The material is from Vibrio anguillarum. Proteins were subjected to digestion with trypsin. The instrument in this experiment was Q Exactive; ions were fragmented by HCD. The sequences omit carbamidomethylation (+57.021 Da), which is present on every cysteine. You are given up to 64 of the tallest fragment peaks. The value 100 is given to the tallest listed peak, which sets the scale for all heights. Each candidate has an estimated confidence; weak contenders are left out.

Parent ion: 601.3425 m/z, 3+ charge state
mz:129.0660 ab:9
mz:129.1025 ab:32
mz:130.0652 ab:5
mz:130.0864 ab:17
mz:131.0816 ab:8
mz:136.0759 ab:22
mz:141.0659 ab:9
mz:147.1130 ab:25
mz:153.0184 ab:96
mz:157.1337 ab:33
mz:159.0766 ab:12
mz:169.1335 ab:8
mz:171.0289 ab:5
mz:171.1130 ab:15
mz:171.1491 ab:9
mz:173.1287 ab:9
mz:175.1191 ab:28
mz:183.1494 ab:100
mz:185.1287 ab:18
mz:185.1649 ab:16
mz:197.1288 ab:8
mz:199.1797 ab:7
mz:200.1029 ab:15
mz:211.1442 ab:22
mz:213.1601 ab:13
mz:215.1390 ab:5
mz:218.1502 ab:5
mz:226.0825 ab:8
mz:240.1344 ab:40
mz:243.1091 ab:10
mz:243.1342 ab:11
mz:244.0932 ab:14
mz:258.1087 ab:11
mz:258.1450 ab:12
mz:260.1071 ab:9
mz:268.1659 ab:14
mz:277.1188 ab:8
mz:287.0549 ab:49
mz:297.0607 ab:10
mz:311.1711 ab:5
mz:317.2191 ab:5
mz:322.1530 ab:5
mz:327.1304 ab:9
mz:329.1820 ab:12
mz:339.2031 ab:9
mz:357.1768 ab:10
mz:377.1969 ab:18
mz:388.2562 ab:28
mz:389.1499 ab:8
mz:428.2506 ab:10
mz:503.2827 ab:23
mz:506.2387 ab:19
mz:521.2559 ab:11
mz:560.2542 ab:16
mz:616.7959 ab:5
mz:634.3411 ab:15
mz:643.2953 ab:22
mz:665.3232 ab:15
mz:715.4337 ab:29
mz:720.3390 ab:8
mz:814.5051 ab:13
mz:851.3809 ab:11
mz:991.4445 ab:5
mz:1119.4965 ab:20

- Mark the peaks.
  y1 147.11, y3 317.22, y4 388.26, y5 503.28, y7 715.43, y8 814.51, b2 159.08, b3 258.15, b5 428.25, y1-H2O 129.10, y1-NH3 130.09, b2-H2O 141.07, b3-H2O 240.13, b4-H2O 339.20, a2 131.08, int DAG 244.09, int IEN 357.18

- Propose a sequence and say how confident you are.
  GTVVAIENGFVLVDAGLK
How sure: 99%
Also possible: none

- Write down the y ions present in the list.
  y1, y3, y4, y5, y7 and y8.

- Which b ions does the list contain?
  b2, b3 and b5.

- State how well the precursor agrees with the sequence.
  The error is +3.9 ppm relative to the theoretical m/z of 601.3401.

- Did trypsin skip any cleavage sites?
  Zero missed sites.